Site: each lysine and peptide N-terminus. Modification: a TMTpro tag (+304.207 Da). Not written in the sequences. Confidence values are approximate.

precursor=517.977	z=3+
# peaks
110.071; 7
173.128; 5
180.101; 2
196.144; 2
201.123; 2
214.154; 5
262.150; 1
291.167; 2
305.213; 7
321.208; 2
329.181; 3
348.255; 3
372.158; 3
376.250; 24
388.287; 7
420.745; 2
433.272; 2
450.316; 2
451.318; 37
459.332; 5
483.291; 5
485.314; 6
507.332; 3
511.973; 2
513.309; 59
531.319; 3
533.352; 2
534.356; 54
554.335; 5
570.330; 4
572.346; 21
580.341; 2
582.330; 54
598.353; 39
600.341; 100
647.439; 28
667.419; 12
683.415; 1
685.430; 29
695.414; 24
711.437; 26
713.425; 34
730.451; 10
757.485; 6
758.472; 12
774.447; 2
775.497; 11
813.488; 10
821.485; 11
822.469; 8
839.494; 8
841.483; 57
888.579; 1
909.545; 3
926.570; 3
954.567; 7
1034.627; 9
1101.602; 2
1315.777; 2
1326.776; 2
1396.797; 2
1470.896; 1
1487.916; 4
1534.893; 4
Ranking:
1. AHSIQIM[Oxidation]K, secure
Modifications: oxidation on M7
Formula: C56[13C]14H120N14[15N]4O18S
Calculated monoisotopic mass: 1550.9100 Da
Intensity explained: 85%
Bond coverage: 7 of 7
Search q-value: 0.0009
Protein: Large ribosomal subunit protein eL20 (Rpl18a, P62717)
Residues: 121-128
Order not shown by the fragments: none
Assignments:
- 451.318: y1
- 598.353: y2
- 711.437: y3
- 839.494: y4
- 376.250: b1
- 513.309: b2
- 600.341: b3
- 713.425: b4
- 841.483: b5
- 954.567: b6
- 1101.602: b7
- 534.356: y2-CH4SO
- 580.341: y2-H2O
- 291.167: y2-NH3^2
- 647.439: y3-CH4SO
- 775.497: y4-CH4SO
- 821.485: y4-H2O
- 822.469: y4-NH3
- 888.579: y5-CH4SO
- 582.330: b3-H2O
- 695.414: b4-H2O
- 348.255: a1
- 485.314: a2
- 572.346: a3
- 685.430: a4
- 813.488: a5
- 926.570: a6
- 511.973: p-H2O^3
- 173.128: SI-CO internal
- 201.123: SI internal
- 329.181: SIQ internal
- 110.071: H immonium
- 305.213: whole tag

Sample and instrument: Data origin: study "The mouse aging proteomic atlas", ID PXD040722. The sample is from Mus musculus. Experimental condition: strain: C57BL/6J; genotype: wild type; mixed in run: ages 6, 15, 24 and 30 months. Peptides were generated by digestion with trypsin. The mass spectrometer used for acquisition was Orbitrap Fusion Lumos.